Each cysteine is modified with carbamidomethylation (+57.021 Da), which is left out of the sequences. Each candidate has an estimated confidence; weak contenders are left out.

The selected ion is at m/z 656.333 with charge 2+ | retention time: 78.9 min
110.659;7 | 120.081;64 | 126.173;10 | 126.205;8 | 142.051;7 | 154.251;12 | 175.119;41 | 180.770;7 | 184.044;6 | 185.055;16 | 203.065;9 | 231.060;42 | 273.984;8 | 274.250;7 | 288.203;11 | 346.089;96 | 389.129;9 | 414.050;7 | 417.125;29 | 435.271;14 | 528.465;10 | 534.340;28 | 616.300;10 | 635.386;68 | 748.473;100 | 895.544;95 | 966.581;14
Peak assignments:
- y1, 175.119
- y2, 288.203
- y3, 435.271
- y4, 534.340
- y5, 635.386
- y6, 748.473
- y7, 895.544
- y8, 966.581
- b2, 231.060
- b3, 346.089
- b4, 417.125
- a2, 203.065
- a4, 389.129
- Imm-F, 120.081
Candidates, best first:
1. DDDAFLTVFLR (99%)
Molecular formula: C60H90N14O19
Monoisotopic mass: 1310.6507 Da
Intensity explained: 84%
Bonds covered: 9 of 10
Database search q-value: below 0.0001
Neutral mass: 1310.651 Da

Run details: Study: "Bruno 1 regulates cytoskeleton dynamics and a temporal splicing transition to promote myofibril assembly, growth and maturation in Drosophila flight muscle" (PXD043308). The sample analysed here came from Drosophila melanogaster. The sample: material: flight muscle. Proteins were proteolysed with trypsin. Fragment spectra were generated by HCD and measured on Q Exactive HF.